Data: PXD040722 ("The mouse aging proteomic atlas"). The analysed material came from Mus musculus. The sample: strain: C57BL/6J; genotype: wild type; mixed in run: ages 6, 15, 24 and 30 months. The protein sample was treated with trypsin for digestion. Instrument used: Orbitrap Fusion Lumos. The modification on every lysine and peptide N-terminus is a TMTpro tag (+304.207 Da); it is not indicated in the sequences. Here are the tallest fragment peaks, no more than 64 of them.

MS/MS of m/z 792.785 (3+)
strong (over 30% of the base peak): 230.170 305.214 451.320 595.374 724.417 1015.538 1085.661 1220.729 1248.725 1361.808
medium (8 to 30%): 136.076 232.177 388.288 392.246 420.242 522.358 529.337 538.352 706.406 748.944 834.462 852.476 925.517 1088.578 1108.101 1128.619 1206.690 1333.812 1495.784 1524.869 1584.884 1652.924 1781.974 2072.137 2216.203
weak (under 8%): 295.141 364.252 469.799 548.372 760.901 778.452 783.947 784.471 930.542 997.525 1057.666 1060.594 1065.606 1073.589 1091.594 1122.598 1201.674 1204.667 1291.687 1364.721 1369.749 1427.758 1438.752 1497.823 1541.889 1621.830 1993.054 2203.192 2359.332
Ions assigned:
451.320: y1
538.352: y2
595.374: y3
724.417: y4
852.476: y5
1015.538: y6
1128.619: y7
1291.687: y8
1438.752: y9
1495.784: y10
392.246: b1
469.799: b4++
1085.661: b5
1248.725: b6
1361.808: b7
1524.869: b8
1652.924: b9
1781.974: b10
706.406: y4-H2O
834.462: y5-H2O
997.525: y6-H2O
364.252: a1
1057.666: a5
1220.729: a6
1333.812: a7
136.076: immonium Y
305.214: intact tag
Leading candidate: SGKGFYIYQEGSK
Chance of being right: 99%
Mods: only the fixed ones; Elemental formula: C91[13C]21H173N19[15N]6O30; Theoretical neutral mass: 2375.3307 Da; Intensity explained: 66%; Backbone bonds with an ion: 11 of 12; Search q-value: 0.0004; Source protein: Trifunctional enzyme subunit alpha, mitochondrial (Hadha, Q8BMS1); Residues: 632-644; Organism: Mus musculus; Observed mass: 2375.333 Da